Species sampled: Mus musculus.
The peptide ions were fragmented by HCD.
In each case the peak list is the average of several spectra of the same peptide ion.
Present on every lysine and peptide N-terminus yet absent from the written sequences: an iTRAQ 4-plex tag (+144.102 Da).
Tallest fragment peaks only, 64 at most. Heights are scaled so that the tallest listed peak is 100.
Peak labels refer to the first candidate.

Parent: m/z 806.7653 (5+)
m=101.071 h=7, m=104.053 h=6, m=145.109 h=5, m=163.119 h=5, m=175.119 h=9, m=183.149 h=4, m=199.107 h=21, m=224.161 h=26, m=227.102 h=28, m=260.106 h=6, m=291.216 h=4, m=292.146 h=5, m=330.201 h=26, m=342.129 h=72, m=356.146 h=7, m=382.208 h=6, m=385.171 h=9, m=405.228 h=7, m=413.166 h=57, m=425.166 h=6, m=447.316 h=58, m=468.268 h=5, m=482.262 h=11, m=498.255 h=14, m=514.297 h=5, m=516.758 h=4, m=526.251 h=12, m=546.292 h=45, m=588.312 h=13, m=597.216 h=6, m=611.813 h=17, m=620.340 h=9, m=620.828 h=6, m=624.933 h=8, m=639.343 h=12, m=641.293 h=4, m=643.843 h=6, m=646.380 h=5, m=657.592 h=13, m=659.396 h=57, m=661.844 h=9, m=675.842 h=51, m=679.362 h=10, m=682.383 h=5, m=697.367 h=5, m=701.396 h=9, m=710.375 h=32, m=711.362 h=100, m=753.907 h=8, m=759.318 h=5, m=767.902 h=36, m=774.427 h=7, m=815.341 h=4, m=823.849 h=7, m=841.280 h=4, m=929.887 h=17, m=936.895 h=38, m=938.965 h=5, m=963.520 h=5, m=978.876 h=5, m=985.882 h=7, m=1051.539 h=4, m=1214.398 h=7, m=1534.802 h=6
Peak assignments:
175.119: y1 +R
447.316: y2 +K
224.161: y2 2+
659.396: y4 +PD
330.201: y4 2+
774.427: y5 +D
516.758: y7 2+ +EE
985.882: y15 2+
657.592: y15 3+
292.146: b1 +M[Oxidation]
405.228: b2 +L
639.343: b4 +PH
710.375: b5 +A
963.520: b8 +PGV
482.262: b8 2+
546.292: b9 2+ +Q
611.813: b10 2+ +M
675.842: b11 2+ +Q
711.362: b12 2+ +A
1534.802: b13 +I
767.902: b13 2+
823.849: y13-H3PO4 2+
936.895: y15-H3PO4 2+
646.380: b5-CH4SO
682.383: a5
199.107: internal PE-CO
227.102: internal PE
260.106: internal QM
342.129: internal PED
356.146: internal PEE
382.208: internal PGVQ
413.166: internal PEDA
526.251: internal PEDAI
101.071: immonium Q
104.053: immonium M
145.109: tag ion
Possible identities:
  M[Oxidation]LPHAPGVQMQAIPEDAIPEES[Phospho]GDEDEEDPDKR, 99%
Mods: oxidation on M1 and phosphorylation on S22 | Theoretical neutral mass: 4028.7900 Da | Share of listed intensity explained: 80% | Bond coverage: 16 of 32 | Taxon: Mus musculus | Order not shown by the fragments: P3-H4, P6-V8, P14-I18, P19-D26, P30-D31